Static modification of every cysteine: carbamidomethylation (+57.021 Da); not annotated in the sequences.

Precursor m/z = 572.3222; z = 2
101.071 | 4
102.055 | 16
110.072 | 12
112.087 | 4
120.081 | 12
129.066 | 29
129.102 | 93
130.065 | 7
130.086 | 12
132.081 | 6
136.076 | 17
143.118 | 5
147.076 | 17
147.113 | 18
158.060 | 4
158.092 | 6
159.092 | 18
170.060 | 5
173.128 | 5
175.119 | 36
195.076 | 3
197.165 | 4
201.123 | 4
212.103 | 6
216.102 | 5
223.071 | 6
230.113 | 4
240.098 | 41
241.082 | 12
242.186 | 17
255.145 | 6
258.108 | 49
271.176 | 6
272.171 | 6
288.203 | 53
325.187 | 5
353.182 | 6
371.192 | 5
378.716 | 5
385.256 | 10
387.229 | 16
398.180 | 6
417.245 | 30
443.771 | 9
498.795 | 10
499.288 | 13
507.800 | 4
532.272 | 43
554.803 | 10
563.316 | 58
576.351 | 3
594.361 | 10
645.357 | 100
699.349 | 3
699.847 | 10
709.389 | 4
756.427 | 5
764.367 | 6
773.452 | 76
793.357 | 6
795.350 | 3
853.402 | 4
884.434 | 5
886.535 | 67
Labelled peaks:
y1 +R	175.12
y2 +L	288.20
y3 +E	417.25
y4 +D	532.27
y5 +L	645.36
y6 +K	773.45
y6 2+	387.23
b3 +LQE	371.19
b4 +K	499.29
y1-NH3	158.09
y2-NH3	271.18
y6-NH3	756.43
y6-NH3 2+	378.72
b3-H2O	353.18
b5-H2O	594.36
b6-H2O	709.39
precursor-H2O 2+	563.32
int QE-CO	230.11
int QE-H2O	240.10
int KL	242.19
int QE	258.11
immonium Q	101.07
immonium E	102.06
immonium R-NH3	112.09
Proposed peptide: LQEKLDELR (likely); QLEKLDELR (unlikely)
Measured neutral mass: 1142.630 Da

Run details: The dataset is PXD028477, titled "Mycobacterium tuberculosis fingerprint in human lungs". Species in the dataset: Homo sapiens and Mycobacterium tuberculosis H37Rv. The sample: material: exhaled breath condensate; extract: total protein, trypsin digest. The digestion used trypsin. Run on Q Exactive HF-X.